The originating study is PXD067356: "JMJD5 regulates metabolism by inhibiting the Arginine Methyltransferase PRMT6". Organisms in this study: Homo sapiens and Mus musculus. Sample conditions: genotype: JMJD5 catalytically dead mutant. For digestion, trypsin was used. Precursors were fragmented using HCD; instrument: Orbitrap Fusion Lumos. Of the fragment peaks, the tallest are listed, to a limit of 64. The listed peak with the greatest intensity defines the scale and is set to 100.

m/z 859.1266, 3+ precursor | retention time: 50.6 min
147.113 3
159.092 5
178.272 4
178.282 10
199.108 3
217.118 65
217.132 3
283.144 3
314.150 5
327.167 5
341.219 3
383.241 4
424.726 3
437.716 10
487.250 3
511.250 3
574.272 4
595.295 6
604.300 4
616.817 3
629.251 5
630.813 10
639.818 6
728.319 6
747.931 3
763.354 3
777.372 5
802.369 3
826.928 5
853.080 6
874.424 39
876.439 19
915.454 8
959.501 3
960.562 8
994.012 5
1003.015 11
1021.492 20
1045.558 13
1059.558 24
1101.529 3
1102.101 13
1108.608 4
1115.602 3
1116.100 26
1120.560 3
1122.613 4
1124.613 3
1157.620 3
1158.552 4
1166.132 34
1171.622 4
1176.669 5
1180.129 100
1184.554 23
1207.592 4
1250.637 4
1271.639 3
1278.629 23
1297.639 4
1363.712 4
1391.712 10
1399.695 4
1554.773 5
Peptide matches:
1. DRSSIENLWGLQPRPPASLLQPT - 99%
Modifications: none
Share of listed intensity explained: 44%
Cleavages seen: 12 of 22
Protein: E3 ubiquitin-protein ligase TRIM37 (TRIM37, O94972)
Position in protein: 627-649
Organism: Homo sapiens
Termini: one end was not made by the enzyme
Residues whose order the peaks leave open: D1-N7, P13-R14, P15-A17, P22-T23
Peak labels: 159.092 imm W, 199.108 y2-H2O, 217.118 y2, 327.167 y3-H2O, 802.369 b7, 826.928 b14^2, 915.454 b8, 959.501 b17^2, 994.012 b18-H2O^2, 1003.015 b18^2, 1059.558 b19^2, 1101.529 b9, 1116.100 b20^2, 1158.552 b10, 1171.622 b21-NH3^2, 1176.669 y11, 1180.129 b21^2, 1271.639 b11, 1399.695 b12